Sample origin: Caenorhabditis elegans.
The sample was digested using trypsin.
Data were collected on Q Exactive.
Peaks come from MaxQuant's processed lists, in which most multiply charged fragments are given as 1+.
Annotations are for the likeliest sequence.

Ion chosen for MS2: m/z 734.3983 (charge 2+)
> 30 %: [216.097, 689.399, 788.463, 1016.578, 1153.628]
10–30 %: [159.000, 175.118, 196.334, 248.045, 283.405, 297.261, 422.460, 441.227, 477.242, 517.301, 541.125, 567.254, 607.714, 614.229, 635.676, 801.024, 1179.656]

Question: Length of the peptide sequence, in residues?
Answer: Length: 14 residues.

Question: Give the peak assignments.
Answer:
- 175.118: y1
- 477.242: y5
- 689.399: y7
- 788.463: y8
- 1016.578: y10
- 1153.628: y11
- 216.097: b2
- 567.254: b5

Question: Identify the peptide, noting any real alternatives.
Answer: SQVHDIVLVGGSTR, 0.99

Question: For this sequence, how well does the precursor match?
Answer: Taking 734.3993 as the calculated m/z, the error equals -1.4 ppm.

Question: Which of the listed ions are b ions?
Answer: b2 and b5.